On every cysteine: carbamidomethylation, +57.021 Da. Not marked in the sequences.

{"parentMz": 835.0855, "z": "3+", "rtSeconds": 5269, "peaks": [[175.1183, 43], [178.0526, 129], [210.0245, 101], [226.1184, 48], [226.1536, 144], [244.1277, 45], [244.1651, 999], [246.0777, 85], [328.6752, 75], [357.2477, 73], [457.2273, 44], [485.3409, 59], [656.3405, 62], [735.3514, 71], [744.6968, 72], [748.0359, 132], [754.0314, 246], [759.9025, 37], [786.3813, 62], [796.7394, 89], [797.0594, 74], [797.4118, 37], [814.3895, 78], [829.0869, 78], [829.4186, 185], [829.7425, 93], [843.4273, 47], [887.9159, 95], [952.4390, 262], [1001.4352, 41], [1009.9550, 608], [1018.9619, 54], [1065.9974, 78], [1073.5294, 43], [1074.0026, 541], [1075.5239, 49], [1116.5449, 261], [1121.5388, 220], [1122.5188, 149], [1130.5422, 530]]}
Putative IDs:
* DLRRDEQPSGSVETGFEDKIPK (90%)
Calculated mass: 2502.2350 Da; Precursor mass error: -0.1 ppm; Share of listed intensity explained: 71%; Backbone bonds with an ion: 10 of 21; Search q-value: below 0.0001; Source protein: Poly(A) RNA polymerase, mitochondrial (MTPAP, Q9NVV4); Protein positions: 39-60
Fragment matches:
226.1184	internal QP
226.1536	y2-H2O+
244.1277	internal DK
244.1651	y2+
328.6752	b5++
357.2477	y3+
457.2273	b7++
485.3409	y4+
656.3405	b5+
735.3514	b13++
796.7394	y21+++
814.3895	b15++
829.0869	parent-H2O+++
829.4186	parent-NH3+++
887.9159	b16++
952.4390	b17++
1001.4352	b18-NH3++
1009.9550	b18++
1074.0026	b19++
1121.5388	b20-H2O++
1130.5422	b20++

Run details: Species in the dataset: Homo sapiens and Mus musculus. Protease used: trypsin. Note that the instrument was Q Exactive.